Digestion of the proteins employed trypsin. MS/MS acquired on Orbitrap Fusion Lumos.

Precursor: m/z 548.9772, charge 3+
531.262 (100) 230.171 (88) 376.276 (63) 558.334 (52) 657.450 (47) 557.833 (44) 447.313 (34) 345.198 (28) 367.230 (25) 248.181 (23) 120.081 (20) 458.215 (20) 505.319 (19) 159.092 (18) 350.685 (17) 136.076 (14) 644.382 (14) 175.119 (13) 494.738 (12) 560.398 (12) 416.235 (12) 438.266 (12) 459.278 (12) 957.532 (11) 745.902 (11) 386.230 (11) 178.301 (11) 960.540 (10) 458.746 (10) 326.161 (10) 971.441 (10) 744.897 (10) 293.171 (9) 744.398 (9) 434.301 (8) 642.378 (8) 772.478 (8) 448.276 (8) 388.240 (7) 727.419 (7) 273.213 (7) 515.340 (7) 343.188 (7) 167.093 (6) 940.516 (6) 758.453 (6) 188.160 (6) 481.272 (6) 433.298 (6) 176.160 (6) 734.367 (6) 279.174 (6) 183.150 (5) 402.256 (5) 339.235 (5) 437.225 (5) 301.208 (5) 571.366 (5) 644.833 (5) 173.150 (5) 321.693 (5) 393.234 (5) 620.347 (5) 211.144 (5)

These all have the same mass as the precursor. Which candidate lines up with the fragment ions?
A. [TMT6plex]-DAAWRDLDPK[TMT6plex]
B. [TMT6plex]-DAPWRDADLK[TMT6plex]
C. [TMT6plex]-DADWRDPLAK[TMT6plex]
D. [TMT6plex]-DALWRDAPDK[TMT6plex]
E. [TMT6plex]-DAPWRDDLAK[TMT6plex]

Answer: C
Matching b and y ions: 3 for A, 3 for B, 11 for C, 3 for D and 5 for E.

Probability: 99%
Matched peaks:
- 376.276: y1
- 447.313: y2
- 560.398: y3
- 657.450: y4
- 772.478: y5
- 557.833: y7 2+
- 345.198: b1
- 416.235: b2
- 531.262: b3
- 437.225: b5 2+
- 494.738: b6 2+
- 971.441: b6-NH3
- 388.240: a2
- 183.150: internal PL-CO
- 211.144: internal PL
- 343.188: internal WR
- 458.215: internal DWR
- 159.092: W immonium
- 230.171: intact tag
- 558.334: y7 2+ isotope